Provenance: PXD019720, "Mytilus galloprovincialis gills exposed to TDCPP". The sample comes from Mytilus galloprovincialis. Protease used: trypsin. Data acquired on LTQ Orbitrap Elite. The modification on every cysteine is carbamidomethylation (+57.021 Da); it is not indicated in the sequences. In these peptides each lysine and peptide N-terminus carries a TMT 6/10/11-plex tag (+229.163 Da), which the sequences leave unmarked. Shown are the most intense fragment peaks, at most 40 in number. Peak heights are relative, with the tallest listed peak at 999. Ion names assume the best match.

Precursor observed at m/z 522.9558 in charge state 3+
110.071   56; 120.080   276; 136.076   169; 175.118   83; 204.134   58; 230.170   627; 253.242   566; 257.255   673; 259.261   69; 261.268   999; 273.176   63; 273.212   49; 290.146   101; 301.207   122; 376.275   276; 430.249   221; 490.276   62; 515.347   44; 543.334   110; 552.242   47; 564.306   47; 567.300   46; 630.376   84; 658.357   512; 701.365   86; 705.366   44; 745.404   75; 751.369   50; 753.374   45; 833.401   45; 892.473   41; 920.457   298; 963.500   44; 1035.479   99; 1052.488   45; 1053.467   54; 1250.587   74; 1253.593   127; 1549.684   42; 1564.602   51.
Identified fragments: 230.170 whole tag | 658.357 b4 | 920.457 b6 | 120.080 imm F | 376.275 y1 | 430.249 b2 | 301.207 b1 | 543.334 b3 | 1035.479 b7 | 630.376 y3-NH3 | 745.404 y4-NH3 | 273.212 a1 | 892.473 y5-NH3
Call: AELDFDDRK
Estimated probability: 0.99
PTMs: only the fixed ones; Formula: C63[13C]8H113N15[15N]2O22; Mass error: +0.0 ppm; Explained intensity: 42%; Backbone bonds with an ion: 7 of 8; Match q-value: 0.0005; Protein: Calponin-homology (CH) domain-containing protein (MGAL_10B092334B, A0A8B6CEG0); Location: 2366-2374